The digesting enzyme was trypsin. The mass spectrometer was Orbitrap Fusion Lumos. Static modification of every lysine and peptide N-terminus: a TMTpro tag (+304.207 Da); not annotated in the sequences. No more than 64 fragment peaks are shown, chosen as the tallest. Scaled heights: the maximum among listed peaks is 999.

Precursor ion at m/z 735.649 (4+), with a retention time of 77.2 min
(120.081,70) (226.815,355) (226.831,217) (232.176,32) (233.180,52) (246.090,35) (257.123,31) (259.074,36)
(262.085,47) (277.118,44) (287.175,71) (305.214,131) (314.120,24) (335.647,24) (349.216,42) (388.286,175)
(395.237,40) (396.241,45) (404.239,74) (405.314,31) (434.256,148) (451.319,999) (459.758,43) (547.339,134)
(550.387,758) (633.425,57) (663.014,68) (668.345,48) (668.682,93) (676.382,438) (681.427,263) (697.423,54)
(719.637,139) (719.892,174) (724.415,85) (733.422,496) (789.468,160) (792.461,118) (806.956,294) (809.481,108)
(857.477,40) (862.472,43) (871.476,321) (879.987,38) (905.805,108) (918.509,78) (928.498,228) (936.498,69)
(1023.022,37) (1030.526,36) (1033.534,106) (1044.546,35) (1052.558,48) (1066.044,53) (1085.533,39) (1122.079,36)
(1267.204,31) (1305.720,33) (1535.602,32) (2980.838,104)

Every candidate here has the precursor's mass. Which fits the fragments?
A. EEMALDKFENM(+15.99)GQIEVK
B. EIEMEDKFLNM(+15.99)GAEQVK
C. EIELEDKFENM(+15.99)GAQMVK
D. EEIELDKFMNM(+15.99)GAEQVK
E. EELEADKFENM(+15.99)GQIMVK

Option C, EIELEDKFENM(+15.99)GAQMVK.

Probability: 99%
Labelled peaks: 451.319 = y1; 550.387 = y2; 733.422 = b7²⁺; 676.382 = b3; 871.476 = b9²⁺; 806.956 = b8²⁺; 681.427 = y3; 928.498 = b10²⁺; 789.468 = b4; 434.256 = b1; 547.339 = b2; 305.214 = intact tag; 792.461 = y4-NH3; 809.481 = y4; 1033.534 = b6; 724.415 = b7-H2O²⁺; 918.509 = b5; 120.081 = imm. F; 1066.044 = b13²⁺; 262.085 = int. NM(+15.99); 277.118 = int. FE; 862.472 = b9-H2O²⁺; 1030.526 = b12²⁺; 257.123 = int. GAQ